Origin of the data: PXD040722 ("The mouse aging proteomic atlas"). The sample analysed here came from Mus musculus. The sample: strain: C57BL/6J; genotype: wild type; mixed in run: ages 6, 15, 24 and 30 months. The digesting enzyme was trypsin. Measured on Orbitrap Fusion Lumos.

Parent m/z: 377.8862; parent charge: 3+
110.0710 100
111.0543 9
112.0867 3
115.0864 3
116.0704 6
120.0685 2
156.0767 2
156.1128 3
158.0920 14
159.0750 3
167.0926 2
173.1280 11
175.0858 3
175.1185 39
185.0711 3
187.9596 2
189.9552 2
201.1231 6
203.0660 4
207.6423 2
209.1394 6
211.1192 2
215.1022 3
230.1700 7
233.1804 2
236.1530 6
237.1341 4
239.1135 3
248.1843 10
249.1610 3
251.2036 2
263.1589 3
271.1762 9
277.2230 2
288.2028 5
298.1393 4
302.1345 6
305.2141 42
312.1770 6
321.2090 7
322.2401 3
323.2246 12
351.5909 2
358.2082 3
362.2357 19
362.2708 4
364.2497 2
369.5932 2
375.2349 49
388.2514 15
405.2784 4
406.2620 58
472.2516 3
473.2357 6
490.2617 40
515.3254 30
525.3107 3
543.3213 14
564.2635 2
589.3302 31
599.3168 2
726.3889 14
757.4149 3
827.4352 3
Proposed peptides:
1. (tmtpro)-THVDSLR: 0.99
Chemical formula: C42[13C]7H83N13[15N]2O15; Intensity explained: 75%; From protein: Apolipoprotein A-I (Apoa1, Q00623); Observed mass: 1130.637 Da; Residues the ladder does not order: none
Identified fragments: 175.1185 y1; 288.2028 y2; 375.2349 y3; 490.2617 y4; 589.3302 y5; 726.3889 y6; 406.2620 b1; 543.3213 b2; 757.4149 b4; 158.0920 y1-NH3; 271.1762 y2-NH3; 358.2082 y3-NH3; 472.2516 y4-H2O; 473.2357 y4-NH3; 525.3107 b2-H2O; 263.1589 b2-H2O^2; 515.3254 a2; 173.1280 internal SL-CO; 201.1231 internal SL; 203.0660 internal DS; 209.1394 internal HV-CO; 215.1022 internal VD; 237.1341 internal HV; 302.1345 internal VDS; 110.0710 immonium H; 112.0867 immonium R-NH3; 305.2141 tag ion